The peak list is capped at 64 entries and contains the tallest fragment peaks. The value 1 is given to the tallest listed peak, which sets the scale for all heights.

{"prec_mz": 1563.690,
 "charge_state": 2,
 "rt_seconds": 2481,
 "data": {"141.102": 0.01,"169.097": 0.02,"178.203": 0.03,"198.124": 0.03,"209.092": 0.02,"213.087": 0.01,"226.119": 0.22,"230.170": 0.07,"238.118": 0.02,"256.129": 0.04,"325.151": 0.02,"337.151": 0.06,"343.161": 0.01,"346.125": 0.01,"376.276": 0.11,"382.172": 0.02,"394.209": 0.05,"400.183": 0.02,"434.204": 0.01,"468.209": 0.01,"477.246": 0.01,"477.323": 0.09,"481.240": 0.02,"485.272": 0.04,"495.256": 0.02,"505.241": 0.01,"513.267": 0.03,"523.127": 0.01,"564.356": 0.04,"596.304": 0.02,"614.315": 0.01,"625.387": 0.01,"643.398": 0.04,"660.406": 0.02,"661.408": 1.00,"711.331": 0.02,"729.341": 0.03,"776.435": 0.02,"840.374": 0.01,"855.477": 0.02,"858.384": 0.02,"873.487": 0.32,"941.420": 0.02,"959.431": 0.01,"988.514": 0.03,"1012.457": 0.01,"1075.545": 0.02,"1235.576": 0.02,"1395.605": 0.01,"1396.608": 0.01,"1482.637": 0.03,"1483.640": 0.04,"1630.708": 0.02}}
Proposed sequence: (+42.01)-AEPQPASSGLTDETAFSC(+57.02)C(+57.02)SDPDPSTK(+229.16) (90%)
Modified residues: acetylation on the N-terminus, carbamidomethylation on C18, carbamidomethylation on C19 and a TMT 6/10/11-plex tag on K27
Monoisotopic mass: 3125.3644 Da
Explained intensity: 84%
Protein: Lactoylglutathione lyase (Glo1, Q9CPU0)
Protein positions: 2-28
Neutral mass: 3125.365 Da
Stretches of unproven order: A1-Q4, P5-F16
Peak annotations:
y1 +K(+229.16)	376.28
y2 +T	477.32
y3 +S	564.36
y4 +P	661.41
y5 +D	776.44
y6 +P	873.49
y7 +D	988.51
y8 +S	1075.55
y9 +C(+57.02)	1235.58
y10 +C(+57.02)	1395.61
y11 +S	1482.64
b4	468.21
y4-H2O	643.40
y6-H2O	855.48
internal PA-CO	141.10
internal PA	169.10
internal PQ-CO	198.12
internal DP	213.09
internal PQ	226.12
internal PAS-H2O	238.12
internal PAS	256.13
internal PASS	343.16
internal TDE	346.13
internal PQPA	394.21
internal PASSG	400.18
internal PQPAS	481.24
internal PASSGL	513.27
internal C(+57.02)C(+57.02)SD	523.13
whole tag	230.17
y10 M+1	1396.61
y11 M+1	1483.64

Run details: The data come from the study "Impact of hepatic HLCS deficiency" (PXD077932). Material from Mus musculus was analysed. The sample: run type: fraction series; material: liver; genotype: Hlcs floxed; time: 24 h fasted; tmt mix: eGFP-injected control and iCre-injected Hlcs liver knockout; fraction: 1. For digestion, trypsin was used. How were the spectra acquired? On Orbitrap Fusion Lumos, using HCD.